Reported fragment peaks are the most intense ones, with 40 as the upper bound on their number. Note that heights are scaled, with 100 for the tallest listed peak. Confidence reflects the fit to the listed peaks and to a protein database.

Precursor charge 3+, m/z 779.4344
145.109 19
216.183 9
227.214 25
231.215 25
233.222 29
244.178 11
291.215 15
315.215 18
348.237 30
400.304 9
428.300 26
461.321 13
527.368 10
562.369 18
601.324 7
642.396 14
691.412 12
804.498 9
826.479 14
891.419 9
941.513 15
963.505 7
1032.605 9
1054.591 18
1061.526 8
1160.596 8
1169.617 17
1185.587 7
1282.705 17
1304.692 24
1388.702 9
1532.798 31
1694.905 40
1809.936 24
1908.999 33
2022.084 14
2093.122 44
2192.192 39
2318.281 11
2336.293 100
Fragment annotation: none
Best candidate: no peptide assigned
Neutral mass: 2335.281 Da

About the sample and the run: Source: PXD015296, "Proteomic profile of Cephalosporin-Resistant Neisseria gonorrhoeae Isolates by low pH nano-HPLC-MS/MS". This sample is of Neisseria gonorrhoeae origin. Experimental condition: material: cells; medium: GC agar; time: 20 h growth; extract: whole-cell lysate, tryptic peptides; itraq channels: reference strain ATCC 49226 (114) and three cephalosporin-resistant clinical isolates (115, 116, 117). The protease here was trypsin. Tandem mass spectra were obtained on Q Exactive.